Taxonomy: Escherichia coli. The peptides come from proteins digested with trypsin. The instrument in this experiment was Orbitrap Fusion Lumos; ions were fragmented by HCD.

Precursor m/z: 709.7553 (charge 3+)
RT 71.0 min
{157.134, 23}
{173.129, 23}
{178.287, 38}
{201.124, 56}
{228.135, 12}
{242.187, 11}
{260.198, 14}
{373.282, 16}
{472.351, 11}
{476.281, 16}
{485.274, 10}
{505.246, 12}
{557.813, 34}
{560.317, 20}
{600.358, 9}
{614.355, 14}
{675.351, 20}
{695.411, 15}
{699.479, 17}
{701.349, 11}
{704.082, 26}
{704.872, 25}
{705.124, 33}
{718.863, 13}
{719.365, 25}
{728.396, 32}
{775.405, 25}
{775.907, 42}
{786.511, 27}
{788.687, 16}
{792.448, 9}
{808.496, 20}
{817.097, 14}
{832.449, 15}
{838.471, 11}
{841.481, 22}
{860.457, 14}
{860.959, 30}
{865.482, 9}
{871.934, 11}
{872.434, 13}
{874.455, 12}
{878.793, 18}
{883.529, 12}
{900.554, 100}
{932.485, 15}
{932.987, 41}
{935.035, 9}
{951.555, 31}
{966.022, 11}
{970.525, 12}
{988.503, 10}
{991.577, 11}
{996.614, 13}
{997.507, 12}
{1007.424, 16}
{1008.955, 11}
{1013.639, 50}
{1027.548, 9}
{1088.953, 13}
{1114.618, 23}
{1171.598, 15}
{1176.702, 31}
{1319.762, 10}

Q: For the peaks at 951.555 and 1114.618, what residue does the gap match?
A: gap=163.063; residue=tyrosine (Y); residue mass=163.063

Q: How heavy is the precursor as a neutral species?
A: 2126.244 Da, where the mass equals 3 times (m/z − 1.00728).

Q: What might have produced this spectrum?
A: LNKEPIIE(me)YLNSNIVLLK 90%

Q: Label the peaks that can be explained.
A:
| m/z | ion |
|---|---|
| 900.554 | y8 |
| 1013.639 | y9 |
| 557.813 | b9^2 |
| 1176.702 | y10 |
| 951.555 | b8 |
| 786.511 | y7 |
| 704.082 | parent-17^3 |
| 1114.618 | b9 |
| 808.496 | b7 |
| 699.479 | y6 |
| 373.282 | y3 |
| 476.281 | b8^2 |
| 695.411 | b6 |
| 614.355 | b10^2 |
| 260.198 | y2 |
| 996.614 | y9-17 |
| 228.135 | b2 |
| 883.529 | y8-17 |
| 242.187 | y2-18 |
| 472.351 | y4 |
| 485.274 | b4 |
| 1319.762 | y11 |

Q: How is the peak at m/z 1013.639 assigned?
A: Identity of m/z 1013.639: y9 - the last 9 residues (LNSNIVLLK), charge 1+.

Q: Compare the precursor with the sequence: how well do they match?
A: The error is +4.2 ppm, given a calculated m/z of 709.7523.

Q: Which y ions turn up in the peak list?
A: y2, y3, y4, y6, y7, y8, y9, y10 and y11.

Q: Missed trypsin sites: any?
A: The peptide has 1, after K3.